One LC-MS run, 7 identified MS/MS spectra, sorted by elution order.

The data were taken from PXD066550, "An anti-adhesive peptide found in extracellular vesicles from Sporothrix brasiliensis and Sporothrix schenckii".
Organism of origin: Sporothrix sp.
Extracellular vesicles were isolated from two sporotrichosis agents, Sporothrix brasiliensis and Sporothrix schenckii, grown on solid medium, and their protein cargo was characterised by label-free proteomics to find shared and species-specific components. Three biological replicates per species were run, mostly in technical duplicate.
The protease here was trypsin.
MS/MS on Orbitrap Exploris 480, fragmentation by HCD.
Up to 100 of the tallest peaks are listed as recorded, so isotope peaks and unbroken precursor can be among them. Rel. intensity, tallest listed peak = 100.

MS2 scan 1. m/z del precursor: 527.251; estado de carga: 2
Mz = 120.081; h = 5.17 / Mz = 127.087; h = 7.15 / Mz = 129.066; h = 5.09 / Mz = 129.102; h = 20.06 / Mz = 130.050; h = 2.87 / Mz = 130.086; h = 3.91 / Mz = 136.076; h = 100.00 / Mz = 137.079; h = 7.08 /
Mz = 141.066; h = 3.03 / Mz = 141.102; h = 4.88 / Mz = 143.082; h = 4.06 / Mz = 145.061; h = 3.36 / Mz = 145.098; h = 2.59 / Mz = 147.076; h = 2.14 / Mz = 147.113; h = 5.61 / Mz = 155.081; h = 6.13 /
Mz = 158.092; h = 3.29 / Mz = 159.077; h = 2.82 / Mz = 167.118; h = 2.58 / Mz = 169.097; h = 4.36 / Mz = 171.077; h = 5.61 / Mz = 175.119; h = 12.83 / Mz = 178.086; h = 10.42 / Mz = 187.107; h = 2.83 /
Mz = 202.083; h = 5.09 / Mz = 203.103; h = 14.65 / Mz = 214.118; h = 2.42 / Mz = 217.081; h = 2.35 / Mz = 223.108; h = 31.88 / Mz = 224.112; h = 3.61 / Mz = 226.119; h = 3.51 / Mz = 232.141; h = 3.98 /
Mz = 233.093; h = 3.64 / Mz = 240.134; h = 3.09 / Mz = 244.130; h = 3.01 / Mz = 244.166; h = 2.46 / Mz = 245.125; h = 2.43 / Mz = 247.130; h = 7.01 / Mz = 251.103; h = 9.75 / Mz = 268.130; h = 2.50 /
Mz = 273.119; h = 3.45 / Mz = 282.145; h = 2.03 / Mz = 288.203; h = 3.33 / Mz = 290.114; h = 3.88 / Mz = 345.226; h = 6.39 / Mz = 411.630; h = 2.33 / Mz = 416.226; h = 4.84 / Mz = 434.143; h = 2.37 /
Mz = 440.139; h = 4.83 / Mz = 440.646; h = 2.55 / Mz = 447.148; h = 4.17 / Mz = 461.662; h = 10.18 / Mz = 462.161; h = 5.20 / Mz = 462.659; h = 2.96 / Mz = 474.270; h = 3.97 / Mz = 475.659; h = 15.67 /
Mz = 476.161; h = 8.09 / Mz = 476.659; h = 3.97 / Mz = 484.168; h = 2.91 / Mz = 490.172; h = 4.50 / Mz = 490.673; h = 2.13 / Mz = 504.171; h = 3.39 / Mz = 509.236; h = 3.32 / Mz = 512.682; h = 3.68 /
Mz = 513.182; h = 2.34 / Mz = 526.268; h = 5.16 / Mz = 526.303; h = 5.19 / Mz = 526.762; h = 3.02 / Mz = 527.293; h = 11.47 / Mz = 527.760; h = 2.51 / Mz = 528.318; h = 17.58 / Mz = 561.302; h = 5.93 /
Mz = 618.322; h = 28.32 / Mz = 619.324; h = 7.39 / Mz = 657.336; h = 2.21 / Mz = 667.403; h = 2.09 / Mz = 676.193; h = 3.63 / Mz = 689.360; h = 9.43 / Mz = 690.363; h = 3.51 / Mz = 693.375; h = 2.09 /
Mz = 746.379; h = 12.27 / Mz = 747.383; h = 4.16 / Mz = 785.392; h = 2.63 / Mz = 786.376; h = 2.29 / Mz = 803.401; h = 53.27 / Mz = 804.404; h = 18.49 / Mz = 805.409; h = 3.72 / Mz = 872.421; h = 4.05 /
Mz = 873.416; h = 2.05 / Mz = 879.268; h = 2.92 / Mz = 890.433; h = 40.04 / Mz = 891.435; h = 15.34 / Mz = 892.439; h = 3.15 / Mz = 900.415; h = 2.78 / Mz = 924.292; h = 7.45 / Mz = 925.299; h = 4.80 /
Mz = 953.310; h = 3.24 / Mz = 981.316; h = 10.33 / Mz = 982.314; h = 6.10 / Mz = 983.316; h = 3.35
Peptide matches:
1. YSGGAGSELGR: very high
Mods: none
Elemental formula: C43H68N14O17
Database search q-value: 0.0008
Fragment matches:
mz,ion
129.07,internal GA
136.08,immonium Y
137.08,immonium Y 13C
145.06,internal SG
158.09,y1-NH3
175.12,y1
202.08,internal SGG
217.08,internal SE
223.11,a2
224.11,a2 13C
232.14,y2
233.09,b2-H2O
251.10,b2
273.12,internal SGGA
290.11,b3-H2O
345.23,y3
474.27,y4
561.30,y5
618.32,y6
619.32,y6 13C
689.36,y7
690.36,y7 13C
746.38,y8
747.38,y8 13C
785.39,y9-H2O
786.38,y9-NH3
803.40,y9
804.40,y9 13C
805.41,y9 13C2
872.42,y10-H2O
890.43,y10
891.44,y10 13C
892.44,y10 13C2

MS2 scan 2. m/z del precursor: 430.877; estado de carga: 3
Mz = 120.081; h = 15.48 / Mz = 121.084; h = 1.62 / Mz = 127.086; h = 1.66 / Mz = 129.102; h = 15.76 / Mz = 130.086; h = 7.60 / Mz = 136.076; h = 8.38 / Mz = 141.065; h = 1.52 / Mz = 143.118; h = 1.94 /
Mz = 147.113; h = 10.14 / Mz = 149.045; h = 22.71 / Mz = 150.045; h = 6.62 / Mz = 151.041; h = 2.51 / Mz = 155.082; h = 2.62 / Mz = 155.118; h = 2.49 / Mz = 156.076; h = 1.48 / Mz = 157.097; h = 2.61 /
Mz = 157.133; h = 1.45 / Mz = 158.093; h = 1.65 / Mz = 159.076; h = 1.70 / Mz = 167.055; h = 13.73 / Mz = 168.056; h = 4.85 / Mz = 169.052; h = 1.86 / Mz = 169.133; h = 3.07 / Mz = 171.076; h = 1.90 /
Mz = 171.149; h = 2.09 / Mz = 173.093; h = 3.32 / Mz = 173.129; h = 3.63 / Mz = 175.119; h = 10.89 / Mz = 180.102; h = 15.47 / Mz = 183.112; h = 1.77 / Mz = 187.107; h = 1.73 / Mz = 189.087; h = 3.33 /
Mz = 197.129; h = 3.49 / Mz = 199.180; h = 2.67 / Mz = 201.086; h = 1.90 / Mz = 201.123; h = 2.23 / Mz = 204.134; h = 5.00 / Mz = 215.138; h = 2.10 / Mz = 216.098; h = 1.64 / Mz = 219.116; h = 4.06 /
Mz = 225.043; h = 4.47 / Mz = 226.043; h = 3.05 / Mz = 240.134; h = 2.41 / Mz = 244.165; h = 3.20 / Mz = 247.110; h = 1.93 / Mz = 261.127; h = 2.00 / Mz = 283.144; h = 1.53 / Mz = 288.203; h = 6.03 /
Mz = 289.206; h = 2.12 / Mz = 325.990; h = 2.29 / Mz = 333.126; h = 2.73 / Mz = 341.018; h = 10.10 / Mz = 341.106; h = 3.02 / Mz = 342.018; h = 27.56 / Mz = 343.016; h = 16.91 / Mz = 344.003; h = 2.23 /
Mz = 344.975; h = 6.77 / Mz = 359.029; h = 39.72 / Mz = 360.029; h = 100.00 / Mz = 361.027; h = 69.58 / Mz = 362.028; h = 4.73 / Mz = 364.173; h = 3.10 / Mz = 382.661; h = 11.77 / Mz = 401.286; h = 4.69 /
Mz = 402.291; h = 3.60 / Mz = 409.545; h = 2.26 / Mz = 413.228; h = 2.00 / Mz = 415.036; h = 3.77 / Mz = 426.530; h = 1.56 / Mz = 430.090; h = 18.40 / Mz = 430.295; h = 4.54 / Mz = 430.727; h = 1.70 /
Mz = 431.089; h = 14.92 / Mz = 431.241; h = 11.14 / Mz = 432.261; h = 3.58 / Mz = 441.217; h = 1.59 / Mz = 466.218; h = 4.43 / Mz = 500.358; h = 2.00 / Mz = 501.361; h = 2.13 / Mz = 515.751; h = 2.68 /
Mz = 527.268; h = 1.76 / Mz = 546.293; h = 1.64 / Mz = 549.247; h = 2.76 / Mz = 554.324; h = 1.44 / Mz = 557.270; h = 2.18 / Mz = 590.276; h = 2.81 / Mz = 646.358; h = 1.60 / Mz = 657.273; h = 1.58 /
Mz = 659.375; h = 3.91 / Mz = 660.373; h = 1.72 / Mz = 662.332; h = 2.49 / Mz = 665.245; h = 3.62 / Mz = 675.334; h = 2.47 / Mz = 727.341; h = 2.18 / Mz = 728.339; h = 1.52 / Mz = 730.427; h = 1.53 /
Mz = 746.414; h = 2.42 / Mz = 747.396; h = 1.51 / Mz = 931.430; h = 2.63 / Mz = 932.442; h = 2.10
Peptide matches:
1. LM(ox)VGFHDEAQK: high
Mods: oxidation on M2
Elemental formula: C56H87N15O18S
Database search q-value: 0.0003
Fragment matches:
mz,ion
120.08,immonium F
121.08,immonium F 13C
129.10,y1-H2O
130.09,y1-NH3
147.11,y1
197.13,b2-CH4SO
261.13,b2
364.17,y6 2+
409.55,precursor-CH4SO 3+
466.22,y8 2+
515.75,y9 2+
590.28,y5
727.34,y6
728.34,y6 13C
931.43,y8

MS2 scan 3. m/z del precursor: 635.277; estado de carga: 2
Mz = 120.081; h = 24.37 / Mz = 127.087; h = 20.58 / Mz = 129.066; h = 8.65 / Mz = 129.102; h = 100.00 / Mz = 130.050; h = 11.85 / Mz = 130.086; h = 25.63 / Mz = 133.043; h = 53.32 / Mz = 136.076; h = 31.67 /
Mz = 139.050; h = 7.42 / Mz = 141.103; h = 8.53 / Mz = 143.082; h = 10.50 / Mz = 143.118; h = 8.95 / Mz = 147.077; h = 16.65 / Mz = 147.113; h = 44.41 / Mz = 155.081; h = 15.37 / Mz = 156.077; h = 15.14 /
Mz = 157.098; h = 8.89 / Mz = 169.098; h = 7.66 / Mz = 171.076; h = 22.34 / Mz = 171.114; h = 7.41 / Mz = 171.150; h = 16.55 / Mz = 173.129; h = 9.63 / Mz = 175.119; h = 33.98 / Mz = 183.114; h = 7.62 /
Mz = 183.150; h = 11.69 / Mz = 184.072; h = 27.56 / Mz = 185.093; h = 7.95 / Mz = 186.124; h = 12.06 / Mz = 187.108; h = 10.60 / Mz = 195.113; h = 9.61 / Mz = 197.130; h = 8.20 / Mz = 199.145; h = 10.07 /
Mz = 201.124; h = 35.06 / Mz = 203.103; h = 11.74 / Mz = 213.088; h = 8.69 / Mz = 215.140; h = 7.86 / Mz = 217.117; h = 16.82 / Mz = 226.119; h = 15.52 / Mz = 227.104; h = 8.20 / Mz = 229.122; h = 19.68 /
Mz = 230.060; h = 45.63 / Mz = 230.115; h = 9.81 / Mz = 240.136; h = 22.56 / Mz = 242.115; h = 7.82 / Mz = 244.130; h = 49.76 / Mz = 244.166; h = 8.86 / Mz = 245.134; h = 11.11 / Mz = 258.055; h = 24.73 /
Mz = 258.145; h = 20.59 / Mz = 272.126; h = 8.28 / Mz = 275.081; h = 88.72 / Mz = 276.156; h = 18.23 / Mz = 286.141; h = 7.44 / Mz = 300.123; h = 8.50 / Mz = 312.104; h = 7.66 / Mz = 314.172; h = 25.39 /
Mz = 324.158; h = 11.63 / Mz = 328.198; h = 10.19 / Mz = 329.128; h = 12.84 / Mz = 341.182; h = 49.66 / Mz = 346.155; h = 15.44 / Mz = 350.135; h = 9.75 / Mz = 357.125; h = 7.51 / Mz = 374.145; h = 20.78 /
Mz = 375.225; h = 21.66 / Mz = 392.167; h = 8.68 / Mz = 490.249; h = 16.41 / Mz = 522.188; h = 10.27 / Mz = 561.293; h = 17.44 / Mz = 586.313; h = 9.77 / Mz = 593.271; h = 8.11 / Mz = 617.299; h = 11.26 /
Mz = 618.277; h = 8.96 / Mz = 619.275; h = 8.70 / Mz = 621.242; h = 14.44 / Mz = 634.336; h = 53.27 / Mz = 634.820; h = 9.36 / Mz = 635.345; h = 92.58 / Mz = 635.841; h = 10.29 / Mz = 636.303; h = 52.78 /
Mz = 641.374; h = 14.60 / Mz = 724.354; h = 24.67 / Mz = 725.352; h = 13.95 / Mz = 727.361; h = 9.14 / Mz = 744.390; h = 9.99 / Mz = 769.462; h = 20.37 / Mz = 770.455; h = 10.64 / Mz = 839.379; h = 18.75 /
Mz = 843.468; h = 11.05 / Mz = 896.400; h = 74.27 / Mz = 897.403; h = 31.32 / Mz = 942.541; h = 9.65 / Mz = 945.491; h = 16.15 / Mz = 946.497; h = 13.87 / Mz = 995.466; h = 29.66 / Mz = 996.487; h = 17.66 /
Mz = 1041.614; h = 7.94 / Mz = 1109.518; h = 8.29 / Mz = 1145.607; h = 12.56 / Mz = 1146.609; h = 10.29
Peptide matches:
1. C(cam)NVGDYADVEK: very high
Mods: carbamidomethylation on C1
Elemental formula: C52H80N14O21S
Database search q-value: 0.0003
Protein match: L-xylulose reductase (LXR1, A0ABP0DFE1)
Fragment matches:
mz,ion
129.10,y1-H2O
130.09,y1-NH3
133.04,a1
136.08,immonium Y
147.11,y1
258.06,b2-NH3
258.15,y2-H2O
272.13,internal VGD
275.08,b2
276.16,y2
286.14,internal ADV
346.16,a3
350.14,internal DYA
357.13,b3-NH3
374.15,b3
375.23,y3
490.25,y4
561.29,y5
724.35,y6
725.35,y6 13C
839.38,y7
896.40,y8
897.40,y8 13C
995.47,y9
1109.52,y10

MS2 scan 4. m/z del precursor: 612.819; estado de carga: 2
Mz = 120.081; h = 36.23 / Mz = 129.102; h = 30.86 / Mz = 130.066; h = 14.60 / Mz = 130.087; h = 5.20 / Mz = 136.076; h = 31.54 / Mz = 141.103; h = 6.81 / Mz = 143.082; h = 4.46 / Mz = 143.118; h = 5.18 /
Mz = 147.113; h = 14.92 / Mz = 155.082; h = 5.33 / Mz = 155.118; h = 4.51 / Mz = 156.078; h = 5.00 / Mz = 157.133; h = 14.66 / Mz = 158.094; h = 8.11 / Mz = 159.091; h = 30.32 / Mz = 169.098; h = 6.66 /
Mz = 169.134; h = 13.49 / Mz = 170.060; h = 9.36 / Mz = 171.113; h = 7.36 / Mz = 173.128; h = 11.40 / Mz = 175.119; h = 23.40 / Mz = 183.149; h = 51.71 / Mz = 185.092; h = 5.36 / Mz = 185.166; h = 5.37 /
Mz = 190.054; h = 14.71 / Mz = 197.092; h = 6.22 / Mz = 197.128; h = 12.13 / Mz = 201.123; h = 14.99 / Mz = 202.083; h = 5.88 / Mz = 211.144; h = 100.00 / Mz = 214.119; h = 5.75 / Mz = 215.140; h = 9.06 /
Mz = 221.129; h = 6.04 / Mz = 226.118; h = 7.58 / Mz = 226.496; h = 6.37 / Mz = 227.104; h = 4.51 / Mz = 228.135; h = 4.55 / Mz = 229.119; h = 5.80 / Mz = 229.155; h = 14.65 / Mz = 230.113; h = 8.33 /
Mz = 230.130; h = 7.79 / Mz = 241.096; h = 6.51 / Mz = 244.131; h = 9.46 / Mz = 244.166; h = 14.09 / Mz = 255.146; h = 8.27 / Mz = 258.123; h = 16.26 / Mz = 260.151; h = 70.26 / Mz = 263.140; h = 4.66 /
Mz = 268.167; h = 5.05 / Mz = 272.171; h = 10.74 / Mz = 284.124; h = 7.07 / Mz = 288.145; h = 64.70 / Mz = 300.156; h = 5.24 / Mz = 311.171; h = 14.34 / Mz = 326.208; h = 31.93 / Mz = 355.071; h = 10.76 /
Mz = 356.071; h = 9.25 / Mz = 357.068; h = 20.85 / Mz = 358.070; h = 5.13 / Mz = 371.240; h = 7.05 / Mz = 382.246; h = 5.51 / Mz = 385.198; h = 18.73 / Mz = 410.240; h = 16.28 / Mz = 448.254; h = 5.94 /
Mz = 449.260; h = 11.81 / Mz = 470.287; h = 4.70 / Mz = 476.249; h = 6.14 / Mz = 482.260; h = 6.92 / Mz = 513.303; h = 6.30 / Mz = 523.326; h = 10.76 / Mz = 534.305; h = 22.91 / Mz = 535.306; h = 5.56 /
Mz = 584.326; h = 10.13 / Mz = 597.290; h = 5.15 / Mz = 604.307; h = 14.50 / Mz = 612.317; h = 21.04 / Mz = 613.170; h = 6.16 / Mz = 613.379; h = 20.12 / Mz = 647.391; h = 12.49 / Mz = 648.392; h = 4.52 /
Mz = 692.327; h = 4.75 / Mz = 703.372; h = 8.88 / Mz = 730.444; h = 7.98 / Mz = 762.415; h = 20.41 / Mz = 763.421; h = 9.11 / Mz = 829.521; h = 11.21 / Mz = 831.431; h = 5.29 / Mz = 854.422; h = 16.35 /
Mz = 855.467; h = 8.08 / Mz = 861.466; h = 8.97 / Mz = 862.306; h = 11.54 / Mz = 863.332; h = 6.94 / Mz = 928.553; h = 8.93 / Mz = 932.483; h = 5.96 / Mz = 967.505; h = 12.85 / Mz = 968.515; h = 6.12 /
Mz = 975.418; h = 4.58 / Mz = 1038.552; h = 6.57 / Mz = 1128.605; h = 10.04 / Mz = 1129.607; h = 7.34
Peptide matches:
1. WAIGTVDTSFK: high
Mods: none
Elemental formula: C57H85N13O17
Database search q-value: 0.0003
Fragment matches:
mz,ion
120.08,immonium F
129.10,y1-H2O
130.09,y1-NH3
147.11,y1
159.09,immonium W
230.13,a2
258.12,b2
482.26,y4
597.29,y5
604.31,precursor-NH3 2+
854.42,y8
967.51,y9
968.52,y9 13C
1038.55,y10

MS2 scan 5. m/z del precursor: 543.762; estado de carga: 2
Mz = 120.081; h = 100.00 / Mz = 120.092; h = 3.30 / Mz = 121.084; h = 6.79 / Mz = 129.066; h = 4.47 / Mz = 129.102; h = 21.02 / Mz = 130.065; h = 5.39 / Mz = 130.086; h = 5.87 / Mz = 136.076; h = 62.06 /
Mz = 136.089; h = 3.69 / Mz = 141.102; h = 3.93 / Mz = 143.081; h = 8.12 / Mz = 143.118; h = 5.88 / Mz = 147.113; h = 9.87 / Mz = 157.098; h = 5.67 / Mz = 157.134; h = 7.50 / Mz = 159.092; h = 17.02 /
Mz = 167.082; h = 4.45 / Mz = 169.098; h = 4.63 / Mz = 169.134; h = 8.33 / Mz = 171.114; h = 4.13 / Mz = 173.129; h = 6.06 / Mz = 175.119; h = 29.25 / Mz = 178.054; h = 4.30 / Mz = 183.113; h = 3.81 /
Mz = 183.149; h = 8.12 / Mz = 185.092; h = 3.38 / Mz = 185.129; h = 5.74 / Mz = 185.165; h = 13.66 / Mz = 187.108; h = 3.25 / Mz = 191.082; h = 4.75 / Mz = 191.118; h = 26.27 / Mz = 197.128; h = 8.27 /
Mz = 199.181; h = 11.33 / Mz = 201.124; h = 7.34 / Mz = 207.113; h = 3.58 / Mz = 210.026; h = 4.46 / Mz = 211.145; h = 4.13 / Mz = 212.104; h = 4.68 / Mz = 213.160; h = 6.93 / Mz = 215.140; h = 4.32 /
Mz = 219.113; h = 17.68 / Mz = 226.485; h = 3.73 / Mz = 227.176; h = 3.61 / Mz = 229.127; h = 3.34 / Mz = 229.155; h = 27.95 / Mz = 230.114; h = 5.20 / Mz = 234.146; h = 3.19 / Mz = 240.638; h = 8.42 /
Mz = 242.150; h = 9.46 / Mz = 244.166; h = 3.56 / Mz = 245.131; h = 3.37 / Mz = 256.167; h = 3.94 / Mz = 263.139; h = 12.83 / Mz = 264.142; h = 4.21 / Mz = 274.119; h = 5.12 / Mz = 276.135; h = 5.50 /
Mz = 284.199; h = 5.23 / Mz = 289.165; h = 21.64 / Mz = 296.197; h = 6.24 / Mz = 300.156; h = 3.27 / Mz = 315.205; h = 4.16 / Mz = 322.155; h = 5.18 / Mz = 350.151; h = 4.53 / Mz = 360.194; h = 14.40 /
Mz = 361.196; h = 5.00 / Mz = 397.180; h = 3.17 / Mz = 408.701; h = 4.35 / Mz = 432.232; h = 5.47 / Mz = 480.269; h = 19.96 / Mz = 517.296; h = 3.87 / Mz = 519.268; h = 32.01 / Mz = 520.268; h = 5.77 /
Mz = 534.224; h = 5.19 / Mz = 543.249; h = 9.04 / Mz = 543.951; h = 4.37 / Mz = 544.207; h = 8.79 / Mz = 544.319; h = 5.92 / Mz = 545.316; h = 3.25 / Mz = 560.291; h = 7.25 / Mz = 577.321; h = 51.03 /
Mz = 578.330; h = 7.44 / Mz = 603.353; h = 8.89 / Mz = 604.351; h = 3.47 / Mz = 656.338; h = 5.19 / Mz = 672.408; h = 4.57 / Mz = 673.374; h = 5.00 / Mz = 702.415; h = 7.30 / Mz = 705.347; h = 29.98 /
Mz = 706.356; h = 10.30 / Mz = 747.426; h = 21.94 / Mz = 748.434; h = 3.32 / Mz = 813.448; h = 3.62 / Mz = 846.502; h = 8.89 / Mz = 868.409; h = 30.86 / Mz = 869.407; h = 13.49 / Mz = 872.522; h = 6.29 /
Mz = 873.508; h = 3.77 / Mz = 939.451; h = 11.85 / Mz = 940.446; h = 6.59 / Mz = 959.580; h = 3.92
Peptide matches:
1. FAYWSWAR: very high
Mods: none
Elemental formula: C55H67N13O11
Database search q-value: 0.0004
Fragment matches:
mz,ion
120.08,immonium F
121.08,immonium F 13C
136.08,immonium Y
159.09,immonium W
175.12,y1
191.12,a2
219.11,b2
229.13,y2-NH3
432.23,y3
519.27,y4
520.27,y4 13C
705.35,y5
706.36,y5 13C
868.41,y6
869.41,y6 13C
939.45,y7
Looks chimeric with: LLGNFQLVGIPPAHR, 3+, precursor 544.65. Ions: b2 227.18, b3 284.20, y4 480.27, y5 577.32, y7 747.43, y9 959.58

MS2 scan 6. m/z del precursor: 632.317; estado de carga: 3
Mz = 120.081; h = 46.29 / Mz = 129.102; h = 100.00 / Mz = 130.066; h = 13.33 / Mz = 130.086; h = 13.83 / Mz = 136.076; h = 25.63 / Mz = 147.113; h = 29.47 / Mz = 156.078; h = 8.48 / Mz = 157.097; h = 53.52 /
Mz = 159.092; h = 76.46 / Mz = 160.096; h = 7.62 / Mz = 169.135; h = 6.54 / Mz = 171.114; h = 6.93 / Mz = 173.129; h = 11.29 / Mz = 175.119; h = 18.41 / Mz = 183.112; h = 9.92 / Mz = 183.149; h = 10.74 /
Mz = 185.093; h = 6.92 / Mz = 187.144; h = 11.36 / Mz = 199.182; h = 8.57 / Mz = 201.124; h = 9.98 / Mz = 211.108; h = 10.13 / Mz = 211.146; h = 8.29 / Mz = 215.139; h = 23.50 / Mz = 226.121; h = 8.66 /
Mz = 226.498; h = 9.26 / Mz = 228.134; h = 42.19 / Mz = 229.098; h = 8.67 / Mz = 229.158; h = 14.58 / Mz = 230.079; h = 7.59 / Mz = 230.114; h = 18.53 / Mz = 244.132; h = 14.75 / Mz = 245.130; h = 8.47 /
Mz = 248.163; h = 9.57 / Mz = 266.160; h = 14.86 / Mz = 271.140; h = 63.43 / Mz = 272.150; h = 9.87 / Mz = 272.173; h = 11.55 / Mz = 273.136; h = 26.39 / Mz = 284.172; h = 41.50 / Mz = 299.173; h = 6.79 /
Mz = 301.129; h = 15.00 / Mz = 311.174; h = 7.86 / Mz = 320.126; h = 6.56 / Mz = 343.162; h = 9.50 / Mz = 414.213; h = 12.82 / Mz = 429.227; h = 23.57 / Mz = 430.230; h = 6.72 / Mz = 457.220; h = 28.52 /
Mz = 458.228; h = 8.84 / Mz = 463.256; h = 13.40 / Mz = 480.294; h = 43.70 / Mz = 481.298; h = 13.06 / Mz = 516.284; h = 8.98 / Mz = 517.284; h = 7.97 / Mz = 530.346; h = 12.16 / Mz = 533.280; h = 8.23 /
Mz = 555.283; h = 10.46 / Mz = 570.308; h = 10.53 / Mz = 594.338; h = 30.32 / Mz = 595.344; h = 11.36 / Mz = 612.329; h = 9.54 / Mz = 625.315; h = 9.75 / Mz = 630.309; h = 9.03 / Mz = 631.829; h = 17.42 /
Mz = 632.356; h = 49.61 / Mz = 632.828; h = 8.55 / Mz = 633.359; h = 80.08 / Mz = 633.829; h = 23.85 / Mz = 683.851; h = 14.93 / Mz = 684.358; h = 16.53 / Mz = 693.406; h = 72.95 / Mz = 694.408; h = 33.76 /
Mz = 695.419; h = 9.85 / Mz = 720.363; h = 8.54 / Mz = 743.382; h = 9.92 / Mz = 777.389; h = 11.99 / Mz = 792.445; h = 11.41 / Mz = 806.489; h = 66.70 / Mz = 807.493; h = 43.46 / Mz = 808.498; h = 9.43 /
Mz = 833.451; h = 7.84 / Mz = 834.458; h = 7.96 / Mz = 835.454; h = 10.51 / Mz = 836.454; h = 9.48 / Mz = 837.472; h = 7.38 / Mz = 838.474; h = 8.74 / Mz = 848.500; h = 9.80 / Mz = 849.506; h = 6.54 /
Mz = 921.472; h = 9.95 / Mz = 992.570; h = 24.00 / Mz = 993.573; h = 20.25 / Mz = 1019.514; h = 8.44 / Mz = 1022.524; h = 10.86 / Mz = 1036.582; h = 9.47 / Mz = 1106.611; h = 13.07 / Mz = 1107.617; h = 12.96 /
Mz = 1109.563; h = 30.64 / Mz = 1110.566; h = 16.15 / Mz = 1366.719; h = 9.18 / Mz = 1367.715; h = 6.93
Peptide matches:
1. INDWGSISTEFDKLNR: very high
Mods: none
Elemental formula: C83H127N23O28
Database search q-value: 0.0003
Protein match: Eukaryotic translation initiation factor 3 subunit C (NIP1, A0ABP0CQI9)
Fragment matches:
mz,ion
120.08,immonium F
159.09,immonium W
160.10,immonium W 13C
175.12,y1
211.11,b2-NH3
228.13,b2
343.16,b3
530.35,y4
555.28,y9 2+
683.85,y12 2+
684.36,y12 2+ 13C
792.45,y6
921.47,y7
1022.52,y8
1109.56,y9
1110.57,y9 13C
1366.72,y12
1367.72,y12 13C

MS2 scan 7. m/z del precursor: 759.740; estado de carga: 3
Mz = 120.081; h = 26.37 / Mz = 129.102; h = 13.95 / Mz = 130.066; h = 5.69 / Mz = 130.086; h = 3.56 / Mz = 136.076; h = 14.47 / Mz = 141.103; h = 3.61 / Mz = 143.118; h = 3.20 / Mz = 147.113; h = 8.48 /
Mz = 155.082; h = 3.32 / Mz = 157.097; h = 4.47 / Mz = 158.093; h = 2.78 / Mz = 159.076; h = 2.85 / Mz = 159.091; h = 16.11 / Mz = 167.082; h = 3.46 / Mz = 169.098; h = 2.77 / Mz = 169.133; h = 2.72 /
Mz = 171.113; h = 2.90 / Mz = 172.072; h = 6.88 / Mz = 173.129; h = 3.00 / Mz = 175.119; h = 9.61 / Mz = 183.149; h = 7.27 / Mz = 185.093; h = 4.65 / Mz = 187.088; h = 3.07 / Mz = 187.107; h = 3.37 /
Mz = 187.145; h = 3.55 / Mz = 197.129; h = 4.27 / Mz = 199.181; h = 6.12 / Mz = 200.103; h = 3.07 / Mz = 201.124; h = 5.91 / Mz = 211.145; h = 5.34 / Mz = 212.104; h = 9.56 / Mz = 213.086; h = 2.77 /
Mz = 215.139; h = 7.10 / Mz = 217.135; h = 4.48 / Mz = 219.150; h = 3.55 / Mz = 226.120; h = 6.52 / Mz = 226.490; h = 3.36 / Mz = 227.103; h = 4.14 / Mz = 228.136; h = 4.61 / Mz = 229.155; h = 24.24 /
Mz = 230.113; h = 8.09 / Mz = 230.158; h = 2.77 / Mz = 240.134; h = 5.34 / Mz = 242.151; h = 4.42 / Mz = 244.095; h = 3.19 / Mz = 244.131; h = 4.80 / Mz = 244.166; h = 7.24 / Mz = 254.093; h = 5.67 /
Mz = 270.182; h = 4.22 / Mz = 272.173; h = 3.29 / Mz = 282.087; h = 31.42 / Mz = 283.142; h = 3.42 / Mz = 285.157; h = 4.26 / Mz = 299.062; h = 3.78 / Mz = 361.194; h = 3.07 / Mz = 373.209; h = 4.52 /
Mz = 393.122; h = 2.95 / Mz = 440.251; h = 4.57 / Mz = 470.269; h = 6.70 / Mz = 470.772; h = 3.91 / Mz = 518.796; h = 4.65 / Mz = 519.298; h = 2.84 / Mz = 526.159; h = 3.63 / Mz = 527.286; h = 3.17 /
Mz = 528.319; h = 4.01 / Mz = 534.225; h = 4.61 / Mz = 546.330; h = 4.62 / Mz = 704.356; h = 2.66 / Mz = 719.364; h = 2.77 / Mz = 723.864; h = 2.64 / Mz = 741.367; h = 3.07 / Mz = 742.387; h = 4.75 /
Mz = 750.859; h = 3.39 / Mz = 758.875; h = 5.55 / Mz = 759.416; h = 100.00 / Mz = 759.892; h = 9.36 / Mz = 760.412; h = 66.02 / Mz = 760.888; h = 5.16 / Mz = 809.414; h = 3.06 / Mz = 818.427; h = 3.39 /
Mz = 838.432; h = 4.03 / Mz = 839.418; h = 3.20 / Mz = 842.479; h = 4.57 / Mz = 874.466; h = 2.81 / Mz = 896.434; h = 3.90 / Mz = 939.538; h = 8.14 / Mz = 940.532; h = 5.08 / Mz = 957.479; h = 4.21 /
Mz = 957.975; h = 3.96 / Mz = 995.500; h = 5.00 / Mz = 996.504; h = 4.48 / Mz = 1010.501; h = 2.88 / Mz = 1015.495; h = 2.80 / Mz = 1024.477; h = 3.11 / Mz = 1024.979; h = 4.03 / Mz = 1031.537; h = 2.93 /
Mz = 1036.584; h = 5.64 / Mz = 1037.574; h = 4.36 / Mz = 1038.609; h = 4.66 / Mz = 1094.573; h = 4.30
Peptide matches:
1. WTTLEHAGVVFPPPYQPLPK: very high
Mods: none
Elemental formula: C111H161N25O27
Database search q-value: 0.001
Fragment matches:
mz,ion
120.08,immonium F
129.10,y1-H2O
130.09,y1-NH3
136.08,immonium Y
147.11,y1
159.09,immonium W
228.14,internal AGV
244.17,y2
361.19,a3
470.27,y8 2+
470.77,y8 2+ 13C
518.80,y9 2+
519.30,y9 2+ 13C
839.42,b7
842.48,y7
896.43,b8
939.54,y8
995.50,b9
996.50,b9 13C
1036.58,y9
1094.57,b10